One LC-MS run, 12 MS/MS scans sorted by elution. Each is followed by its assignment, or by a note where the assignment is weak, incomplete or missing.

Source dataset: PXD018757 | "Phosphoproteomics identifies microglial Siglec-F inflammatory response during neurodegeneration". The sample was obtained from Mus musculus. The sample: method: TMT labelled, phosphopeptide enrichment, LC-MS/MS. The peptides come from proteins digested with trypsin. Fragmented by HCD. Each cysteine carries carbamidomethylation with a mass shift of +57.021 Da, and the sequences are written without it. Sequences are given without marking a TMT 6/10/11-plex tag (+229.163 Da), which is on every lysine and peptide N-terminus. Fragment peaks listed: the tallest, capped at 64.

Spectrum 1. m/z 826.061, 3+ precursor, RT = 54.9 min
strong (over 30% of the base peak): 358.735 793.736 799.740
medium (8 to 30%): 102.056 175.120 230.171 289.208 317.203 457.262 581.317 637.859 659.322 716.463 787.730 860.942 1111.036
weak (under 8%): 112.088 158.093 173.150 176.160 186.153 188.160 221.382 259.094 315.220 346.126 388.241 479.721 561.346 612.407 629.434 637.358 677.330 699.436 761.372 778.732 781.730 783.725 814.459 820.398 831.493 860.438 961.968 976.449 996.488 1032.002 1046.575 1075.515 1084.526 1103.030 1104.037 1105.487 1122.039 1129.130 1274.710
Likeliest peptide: SAS(ph)SDTSEELNSQDSPKR (prob. 0.45); or SASSDTS(ph)EELNSQDSPKR (prob. 0.20); or SASSDT(ph)SEELNSQDSPKR (prob. 0.20); or SASS(ph)DTSEELNSQDSPKR (prob. 0.15)
Marked peaks under the best match: 175.12 (y1 +R), 629.43 (y3 +PK), 315.22 (y3++), 716.46 (y4 +S), 358.74 (y4++), 831.49 (y5 +D), 1046.58 (y7 +SQ), 637.36 (y9++ +LN), 860.44 (y13++), 317.20 (b1 +S), 388.24 (b2 +A), 158.09 (y1-NH3), 612.41 (y3-NH3), 699.44 (y4-NH3), 814.46 (y5-NH3), 457.26 (b3-H3PO4), 659.32 (b5-H3PO4), 976.45 (b8-H3PO4), 1105.49 (b9-H3PO4), 289.21 (a1), 346.13 (int(SEE)), 102.06 (imm E), 112.09 (imm R-NH3), 230.17 (tag ion)

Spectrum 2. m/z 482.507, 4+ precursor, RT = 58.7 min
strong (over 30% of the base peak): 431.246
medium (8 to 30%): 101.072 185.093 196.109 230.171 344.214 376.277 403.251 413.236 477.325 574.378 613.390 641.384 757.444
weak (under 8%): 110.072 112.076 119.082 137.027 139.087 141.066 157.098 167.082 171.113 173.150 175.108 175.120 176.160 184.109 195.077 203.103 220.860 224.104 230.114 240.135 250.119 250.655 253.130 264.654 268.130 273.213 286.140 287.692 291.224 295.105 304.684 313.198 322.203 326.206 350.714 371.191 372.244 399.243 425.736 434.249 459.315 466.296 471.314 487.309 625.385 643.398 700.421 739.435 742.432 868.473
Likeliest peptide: GGSPLTTTQGGS(ph)PTK (prob. 0.99)
Formula: C73[13C]8H138N19[15N]2O30P | Bond coverage: 8 of 14 | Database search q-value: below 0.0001
Marked peaks: 376.28 (y1 +K), 477.33 (y2 +T), 574.38 (y3 +P), 287.69 (y3++), 371.19 (y4++ +S(ph)), 344.21 (b2 +GG), 431.25 (b3 +S), 641.38 (b5 +PL), 742.43 (b6 +T), 459.32 (y2-H2O), 643.40 (y4-H3PO4), 322.20 (y4-H3PO4++), 700.42 (y5-H3PO4), 350.71 (y5-H3PO4++), 757.44 (y6-H3PO4), 326.21 (b2-H2O), 413.24 (b3-H2O), 403.25 (a3), 613.39 (a5), 157.10 (int(SP-CO)), 167.08 (int(SP-H2O)), 175.11 (int(TT-CO)), 185.09 (int(SP)), 203.10 (int(TT)), 230.11 (int(TQ)), 101.07 (imm Q), 230.17 (tag ion)

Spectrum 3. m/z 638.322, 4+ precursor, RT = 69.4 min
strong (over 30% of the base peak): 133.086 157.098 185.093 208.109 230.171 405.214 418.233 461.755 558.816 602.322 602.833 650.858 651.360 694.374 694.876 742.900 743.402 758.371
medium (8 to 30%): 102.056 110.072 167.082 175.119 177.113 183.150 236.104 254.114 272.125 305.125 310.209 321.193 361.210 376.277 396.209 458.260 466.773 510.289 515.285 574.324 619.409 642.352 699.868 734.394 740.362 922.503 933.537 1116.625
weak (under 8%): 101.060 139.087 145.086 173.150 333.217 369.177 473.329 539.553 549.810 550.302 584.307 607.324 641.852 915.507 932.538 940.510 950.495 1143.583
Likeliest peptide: MGPSSS(ph)PIPSPSPSPTDSKR (prob. 0.85); or MGPSS(ph)SPIPSPSPSPTDSKR (prob. 0.10)
Formula: C100[13C]8H179N26[15N]2O38PS | Bond coverage: 12 of 19 | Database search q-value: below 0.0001
Marked peaks under the best match: 175.12 (y1 +R), 619.41 (y3 +SK), 310.21 (y3++), 932.54 (y6 +PTD), 466.77 (y6++), 510.29 (y7++ +S), 1116.63 (y8 +P), 558.82 (y8++), 650.86 (y10++ +PS), 694.37 (y11++ +S), 742.90 (y12++ +P), 361.21 (b1 +M), 418.23 (b2 +G), 515.29 (b3 +P), 602.32 (b4 +S), 915.51 (y6-NH3), 458.26 (y6-NH3++), 549.81 (y8-H2O++), 550.30 (y8-NH3++), 641.85 (y10-H2O++), 734.39 (y12-NH3++), 584.31 (b4-H2O), 758.37 (b6-H3PO4), 333.22 (a1), 574.32 (a4), 157.10 (int(PS-CO)), 167.08 (int(PS-H2O)), 185.09 (int(PS)), 254.11 (int(PSS-H2O)), 272.13 (int(PSS)), 369.18 (int(PSPS)), 230.17 (tag ion), 642.35 (y10-H2O++ M+1), 651.36 (y10++ M+1), 694.88 (y11++ M+1), 743.40 (y12++ M+1)

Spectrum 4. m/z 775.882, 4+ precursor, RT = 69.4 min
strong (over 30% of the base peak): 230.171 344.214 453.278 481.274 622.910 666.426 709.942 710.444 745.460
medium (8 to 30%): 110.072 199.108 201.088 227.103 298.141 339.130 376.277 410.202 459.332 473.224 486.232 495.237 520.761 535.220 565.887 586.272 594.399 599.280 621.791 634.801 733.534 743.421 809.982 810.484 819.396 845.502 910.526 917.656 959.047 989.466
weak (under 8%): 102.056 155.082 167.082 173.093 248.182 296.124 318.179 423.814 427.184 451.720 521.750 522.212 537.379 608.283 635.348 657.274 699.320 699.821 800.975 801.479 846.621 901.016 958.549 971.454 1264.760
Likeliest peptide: NHPGS(ph)DTS(ph)PEAEASSGGGGVALKK (prob. 0.85); or NHPGS(ph)DT(ph)SPEAEASSGGGGVALKK (prob. 0.10)
Formula: C116[13C]12H211N32[15N]3O49P2 | Bond coverage: 17 of 23
Marked peaks under the best match: 376.28 (y1 +K), 733.53 (y2 +K), 846.62 (y3 +L), 423.81 (y3++), 917.66 (y4 +A), 459.33 (y4++), 537.38 (y6++ +GV), 565.89 (y7++ +G), 594.40 (y8++ +G), 622.91 (y9++ +G), 666.43 (y10++ +S), 709.94 (y11++ +S), 745.46 (y12++ +A), 809.98 (y13++ +E), 845.50 (y14++ +A), 958.55 (y16++ +PE), 344.21 (b1 +N), 481.27 (b2 +H), 635.35 (b4 +PG), 318.18 (b4++), 800.98 (y13-H2O++), 901.02 (y15-H2O++), 819.40 (b6-H3PO4), 410.20 (b6-H3PO4++), 657.27 (b10-H3PO4++), 453.28 (a2), 155.08 (int(PG)), 173.09 (int(EA-CO)), 199.11 (int(PE-CO)), 201.09 (int(EA)), 227.10 (int(PE)), 298.14 (int(PEA)), 427.18 (int(PEAE)), 102.06 (imm E), 110.07 (imm H), 230.17 (tag ion), 710.44 (y11++ M+1), 801.48 (y13-H2O++ M+1), 810.48 (y13++ M+1), 959.05 (y16++ M+1)

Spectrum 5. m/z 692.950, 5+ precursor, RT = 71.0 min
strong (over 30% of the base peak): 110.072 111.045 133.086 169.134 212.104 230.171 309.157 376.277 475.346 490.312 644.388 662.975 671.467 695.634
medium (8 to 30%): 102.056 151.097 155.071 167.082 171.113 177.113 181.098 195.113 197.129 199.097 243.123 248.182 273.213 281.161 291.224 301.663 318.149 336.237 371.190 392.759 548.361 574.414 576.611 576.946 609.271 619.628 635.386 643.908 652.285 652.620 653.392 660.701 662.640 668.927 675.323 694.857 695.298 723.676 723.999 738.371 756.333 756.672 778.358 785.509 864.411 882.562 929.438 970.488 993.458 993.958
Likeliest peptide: QKS(ph)NSQCDSHDEEISPTPPNPVVK (prob. 0.80); or QKSNS(ph)QCDSHDEEISPTPPNPVVK (prob. 0.15)
Marked peaks under the best match: 376.28 (y1 +K), 475.35 (y2 +V), 574.41 (y3 +V), 671.47 (y4 +P), 336.24 (y4++), 785.51 (y5 +N), 882.56 (y6 +P), 490.31 (y7++ +P), 609.27 (b11+++), 652.29 (b12+++ +E), 695.30 (b13+++ +E), 392.76 (b3-H3PO4++), 694.86 (b8-H3PO4++), 738.37 (b9-H3PO4++), 778.36 (b9-H2O++), 864.41 (b11-H3PO4++), 993.46 (b13-H3PO4++), 309.16 (int(PPN)), 102.06 (imm E), 110.07 (imm H), 230.17 (tag ion), 652.62 (b12+++ M+1), 695.63 (b13+++ M+1), 993.96 (b13-H3PO4++ M+1)

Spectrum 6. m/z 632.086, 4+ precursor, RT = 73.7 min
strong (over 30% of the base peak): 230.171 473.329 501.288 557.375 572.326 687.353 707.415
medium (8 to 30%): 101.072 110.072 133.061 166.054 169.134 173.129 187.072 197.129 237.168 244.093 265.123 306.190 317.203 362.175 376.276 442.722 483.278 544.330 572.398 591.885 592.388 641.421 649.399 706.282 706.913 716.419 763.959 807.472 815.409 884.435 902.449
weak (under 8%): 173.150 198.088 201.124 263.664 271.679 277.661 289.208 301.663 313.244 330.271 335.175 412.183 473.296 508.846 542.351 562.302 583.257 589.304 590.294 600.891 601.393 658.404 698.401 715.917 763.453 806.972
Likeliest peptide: SPSADQSLDDS(ph)PSKVPK (prob. 0.95)
Formula: C97[13C]12H181N23[15N]3O39P | Bond coverage: 11 of 16
Marked peaks: 376.28 (y1 +K), 473.33 (y2 +P), 237.17 (y2++), 572.40 (y3 +V), 508.85 (y5++ +SK), 557.38 (y6++ +P), 317.20 (b1 +S), 501.29 (b3 +PS), 572.33 (b4 +A), 687.35 (b5 +D), 815.41 (b6 +Q), 902.45 (b7 +S), 591.89 (y7-H3PO4++), 649.40 (y8-H3PO4++), 706.91 (y9-H3PO4++), 763.45 (y10-H3PO4++), 806.97 (y11-H3PO4++), 483.28 (b3-H2O), 884.44 (b7-H2O), 289.21 (a1), 473.30 (a3), 544.33 (a4), 169.13 (int(VP-CO)), 173.13 (int(SL-CO)), 187.07 (int(AD)), 197.13 (int(VP)), 201.12 (int(SL)), 244.09 (int(DQ)), 542.35 (int(PSK)), 641.42 (int(PSKV)), 101.07 (imm Q), 230.17 (tag ion), 592.39 (y7-H3PO4++ M+1), 707.42 (y9-H3PO4++ M+1), 763.96 (y10-H3PO4++ M+1), 807.47 (y11-H3PO4++ M+1)

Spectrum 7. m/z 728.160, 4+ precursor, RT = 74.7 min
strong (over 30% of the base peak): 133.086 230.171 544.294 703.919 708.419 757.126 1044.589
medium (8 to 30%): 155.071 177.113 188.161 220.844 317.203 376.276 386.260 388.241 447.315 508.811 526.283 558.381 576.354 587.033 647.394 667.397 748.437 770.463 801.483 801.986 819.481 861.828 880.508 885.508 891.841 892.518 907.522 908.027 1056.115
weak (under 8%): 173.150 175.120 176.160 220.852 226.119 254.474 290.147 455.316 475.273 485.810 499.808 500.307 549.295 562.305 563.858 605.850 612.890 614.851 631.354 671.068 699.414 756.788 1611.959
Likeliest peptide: SASS(ph)PKPDTKVPQATAEAK (prob. 0.80); or SASSPKPDT(ph)KVPQATAEAK (prob. 0.20)
Marked peaks under the best match: 376.28 (y1 +K), 447.32 (y2 +A), 576.35 (y3 +E), 647.39 (y4 +A), 748.44 (y5 +T), 819.48 (y6 +A), 1044.59 (y8 +PQ), 801.48 (y11++ +TKV), 907.52 (y13++ +PD), 756.79 (y15+++ +PK), 631.35 (y17++++ +SS(ph)), 317.20 (b1 +S), 388.24 (b2 +A), 475.27 (b3 +S), 544.29 (b4-H3PO4), 499.81 (b6-H3PO4++), 605.85 (b8-H3PO4++), 558.38 (int(TKV)), 667.40 (int(PKPD)), 770.46 (int(PDTKV)), 230.17 (tag ion), 801.99 (y11++ M+1)

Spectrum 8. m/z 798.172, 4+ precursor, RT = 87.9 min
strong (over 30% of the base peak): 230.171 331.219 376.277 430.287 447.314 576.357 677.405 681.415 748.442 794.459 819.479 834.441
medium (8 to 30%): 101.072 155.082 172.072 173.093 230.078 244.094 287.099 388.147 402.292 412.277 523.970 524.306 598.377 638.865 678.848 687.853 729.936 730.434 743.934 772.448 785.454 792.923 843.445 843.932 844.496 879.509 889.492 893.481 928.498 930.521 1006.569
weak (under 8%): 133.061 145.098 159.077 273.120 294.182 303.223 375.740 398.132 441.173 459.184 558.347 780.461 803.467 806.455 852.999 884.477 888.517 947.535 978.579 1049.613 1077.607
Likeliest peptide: TVPAT(ph)PPRTGSPLTVATGNDQAATEAK (prob. 0.85); or TVPATPPRTGS(ph)PLTVATGNDQAATEAK (prob. 0.10)
Formula: C128[13C]8H228N35[15N]2O48P | Bond coverage: 14 of 26
Marked peaks under the best match: 376.28 (y1 +K), 447.31 (y2 +A), 576.36 (y3 +E), 677.41 (y4 +T), 748.44 (y5 +A), 819.48 (y6 +A), 947.54 (y7 +Q), 331.22 (b1 +T), 430.29 (b2 +V), 598.38 (b4 +PA), 687.85 (b11++), 792.92 (b13++ +PL), 843.45 (b14++ +T), 928.50 (b16++ +VA), 558.35 (y3-H2O), 730.43 (y5-H2O), 412.28 (b2-H2O), 681.42 (b5-H3PO4), 638.87 (b11-H3PO4++), 678.85 (b11-H2O++), 743.93 (b13-H3PO4++), 794.46 (b14-H3PO4++), 834.44 (b14-H2O++), 879.51 (b16-H3PO4++), 303.22 (a1), 402.29 (a2), 145.10 (int(AT-CO)), 155.08 (int(AT-H2O)), 159.08 (int(TG)), 172.07 (int(GN)), 173.09 (int(AT)), 230.08 (int(ND)), 244.09 (int(DQ)), 273.12 (int(TGN)), 287.10 (int(GND)), 388.15 (int(TGND)), 101.07 (imm Q), 230.17 (tag ion)

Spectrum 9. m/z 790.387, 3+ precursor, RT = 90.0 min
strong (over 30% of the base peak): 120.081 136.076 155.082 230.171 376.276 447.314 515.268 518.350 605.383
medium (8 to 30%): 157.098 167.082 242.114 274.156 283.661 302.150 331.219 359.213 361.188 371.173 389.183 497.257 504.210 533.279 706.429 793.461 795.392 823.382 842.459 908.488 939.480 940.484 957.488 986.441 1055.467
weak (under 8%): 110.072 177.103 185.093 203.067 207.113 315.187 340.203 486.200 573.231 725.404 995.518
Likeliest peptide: ESS(ph)PLYSPGFSDSTSAAK (prob. 0.80); or ES(ph)SPLYSPGFSDSTSAAK (prob. 0.15)
Marked peaks under the best match: 376.28 (y1 +K), 447.31 (y2 +A), 518.35 (y3 +A), 605.38 (y4 +S), 706.43 (y5 +T), 793.46 (y6 +S), 908.49 (y7 +D), 995.52 (y8 +S), 359.21 (b1 +E), 823.38 (b5), 986.44 (b6 +Y), 515.27 (b3-H3PO4), 725.40 (b5-H3PO4), 1055.47 (b7-H2O), 331.22 (a1), 155.08 (int(PG)), 157.10 (int(SP-CO)), 167.08 (int(SP-H2O)), 185.09 (int(SP)), 203.07 (int(SD)), 242.11 (int(SPG)), 302.15 (int(PGF)), 389.18 (int(SPGF)), 504.21 (int(PGFSD)), 120.08 (imm F), 136.08 (imm Y), 230.17 (tag ion)

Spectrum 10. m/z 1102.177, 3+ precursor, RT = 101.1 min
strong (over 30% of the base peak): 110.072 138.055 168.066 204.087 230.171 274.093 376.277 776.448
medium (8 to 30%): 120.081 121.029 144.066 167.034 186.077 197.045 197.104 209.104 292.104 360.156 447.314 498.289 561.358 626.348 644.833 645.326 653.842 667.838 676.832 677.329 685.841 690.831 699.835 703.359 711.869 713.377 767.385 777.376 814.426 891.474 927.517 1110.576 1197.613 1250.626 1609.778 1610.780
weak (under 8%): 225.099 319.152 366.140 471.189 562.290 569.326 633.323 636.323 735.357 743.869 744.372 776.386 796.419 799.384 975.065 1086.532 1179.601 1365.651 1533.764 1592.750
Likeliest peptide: M(ox)GQAGST(ph)ISNSHAQPFDFPDDSQNAK (prob. 0.60); or M(ox)GQAGSTISNS(ph)HAQPFDFPDDSQNAK (prob. 0.15); or M(ox)GQAGSTIS(ph)NSHAQPFDFPDDSQNAK (prob. 0.15); or M(ox)GQAGS(ph)TISNSHAQPFDFPDDSQNAK (prob. 0.05)
Marked peaks under the best match: 376.28 (y1 +K), 447.31 (y2 +A), 561.36 (y3 +N), 776.45 (y5 +SQ), 891.47 (y6 +D), 1250.63 (y9 +FPD), 1365.65 (y10 +D), 1609.78 (y12 +PF), 562.29 (b3 +M(ox)GQ), 633.32 (b4 +A), 777.38 (b6 +GS), 1086.53 (y8-NH3), 1592.75 (y12-NH3), 498.29 (b3-CH4SO), 569.33 (b4-CH4SO), 626.35 (b5-CH4SO), 713.38 (b6-CH4SO), 699.84 (b12-H3PO4++), 735.36 (b13-H3PO4++), 799.38 (b14-H3PO4++), 360.16 (int(PFD)), 110.07 (imm H), 120.08 (imm F), 230.17 (tag ion), 1610.78 (y12 M+1)

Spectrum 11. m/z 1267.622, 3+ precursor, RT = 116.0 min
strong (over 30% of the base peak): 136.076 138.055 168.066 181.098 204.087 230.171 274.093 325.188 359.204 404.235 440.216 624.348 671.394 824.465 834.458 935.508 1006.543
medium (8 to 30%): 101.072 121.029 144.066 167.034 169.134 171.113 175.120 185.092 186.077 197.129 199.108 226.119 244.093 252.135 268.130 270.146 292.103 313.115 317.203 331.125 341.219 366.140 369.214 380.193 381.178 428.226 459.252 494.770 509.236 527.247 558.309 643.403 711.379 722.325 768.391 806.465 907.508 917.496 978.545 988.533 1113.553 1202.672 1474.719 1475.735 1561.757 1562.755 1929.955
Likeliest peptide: SSPGLYTAPVQDSLQPTAVSPTYSSDISPVS(ph)PSR (prob. 0.99)
Formula: C160[13C]4H260N40[15N]O60P | Bond coverage: 11 of 33 | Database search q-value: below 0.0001
Marked peaks: 175.12 (y1 +R), 359.20 (y3 +PS), 722.33 (y6 +PVS(ph)), 317.20 (b1 +S), 404.24 (b2 +S), 558.31 (b4 +PG), 671.39 (b5 +L), 834.46 (b6 +Y), 935.51 (b7 +T), 1006.54 (b8 +A), 1202.67 (b10 +PV), 428.23 (y4-H3PO4), 624.35 (y6-H3PO4), 711.38 (y7-H3PO4), 824.47 (y8-H3PO4), 1113.55 (y11-H3PO4), 1474.72 (y14-H3PO4), 1561.76 (y15-H3PO4), 1929.96 (y19-H3PO4), 917.50 (b7-H2O), 988.53 (b8-H2O), 643.40 (a5), 806.47 (a6), 907.51 (a7), 978.55 (a8), 169.13 (int(PV-CO)), 171.11 (int(GL)), 181.10 (int(PT-H2O)), 185.09 (int(SP)), 197.13 (int(PV)), 199.11 (int(PT)), 226.12 (int(QP)), 244.09 (int(QD)), 252.14 (int(TAP-H2O)), 270.15 (int(TAP)), 313.12 (int(QDS-H2O)), 325.19 (int(PVQ)), 331.13 (int(QDS)), 369.21 (int(TAPV)), 440.22 (int(PVQD)), 527.25 (int(PVQDS)), 101.07 (imm Q), 136.08 (imm Y), 230.17 (tag ion), 1475.74 (y14-H3PO4 M+1), 1562.76 (y15-H3PO4 M+1)

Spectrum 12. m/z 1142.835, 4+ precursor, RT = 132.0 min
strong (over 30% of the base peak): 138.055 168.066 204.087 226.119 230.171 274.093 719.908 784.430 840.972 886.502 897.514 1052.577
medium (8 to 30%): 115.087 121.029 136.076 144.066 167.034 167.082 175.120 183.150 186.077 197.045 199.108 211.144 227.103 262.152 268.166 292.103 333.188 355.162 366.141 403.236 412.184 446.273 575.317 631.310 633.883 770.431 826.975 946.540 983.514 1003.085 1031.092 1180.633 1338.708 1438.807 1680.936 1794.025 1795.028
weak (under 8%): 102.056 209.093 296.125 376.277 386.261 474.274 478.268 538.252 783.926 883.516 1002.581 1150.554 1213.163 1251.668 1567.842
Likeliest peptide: GVHKEGSLGDELLPLGYAEPEPQEGASAGAPS(ph)PTLELASR (prob. 0.90)
Formula: C191[13C]8H318N49[15N]2O69P | Bond coverage: 15 of 39 | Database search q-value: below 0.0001
Marked peaks: 175.12 (y1 +R), 262.15 (y2 +S), 333.19 (y3 +A), 446.27 (y4 +L), 575.32 (y5 +E), 886.50 (y8 +PTL), 1150.55 (y10 +PS(ph)), 386.26 (b2 +GV), 633.88 (b8++), 1438.81 (b10 +GD), 719.91 (b10++), 1567.84 (b11 +E), 784.43 (b11++), 1680.94 (b12 +L), 840.97 (b12++), 1794.03 (b13 +L), 897.51 (b13++), 1002.58 (b15++ +PL), 1031.09 (b16++ +G), 478.27 (y9-H3PO4++), 1052.58 (y10-H3PO4), 1180.63 (y12-H3PO4), 1251.67 (y13-H3PO4), 1338.71 (y14-H3PO4), 183.15 (int(LP-CO)), 199.11 (int(PT)), 209.09 (int(EP-H2O)), 211.14 (int(LP)), 226.12 (int(PQ)), 227.10 (int(EP)), 268.17 (int(PLG)), 355.16 (int(EPQ)), 412.18 (int(PQEG)), 631.31 (int(PLGYAE)), 102.06 (imm E), 136.08 (imm Y), 230.17 (tag ion), 1003.09 (b15++ M+1), 1795.03 (b13 M+1)